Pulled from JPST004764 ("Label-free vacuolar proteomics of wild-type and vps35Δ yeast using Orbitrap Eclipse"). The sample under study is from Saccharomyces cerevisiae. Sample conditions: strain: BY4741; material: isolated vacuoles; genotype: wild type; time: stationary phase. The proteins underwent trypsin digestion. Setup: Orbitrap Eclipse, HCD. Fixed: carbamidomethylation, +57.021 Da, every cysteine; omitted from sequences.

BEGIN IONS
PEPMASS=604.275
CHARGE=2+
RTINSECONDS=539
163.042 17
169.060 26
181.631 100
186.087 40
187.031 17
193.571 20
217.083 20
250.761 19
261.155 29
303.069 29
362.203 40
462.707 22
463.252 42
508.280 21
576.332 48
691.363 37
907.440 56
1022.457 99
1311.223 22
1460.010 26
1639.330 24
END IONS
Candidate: ANDSEDLTTNK (99%)
Mods: none
Theoretical neutral mass: 1206.5364 Da
Intensity explained: 58%
Backbone bonds with an ion: 7 of 10
Protein match: Oxysterol-binding protein homolog 1 (SWH1, P35845)
Precursor neutral mass: 1206.535 Da
Identified fragments: 261.155 (y2), 362.203 (y3), 463.252 (y4), 576.332 (y5), 691.363 (y6), 907.440 (y8), 1022.457 (y9), 186.087 (b2), 169.060 (b2-NH3), 217.083 (SE internal)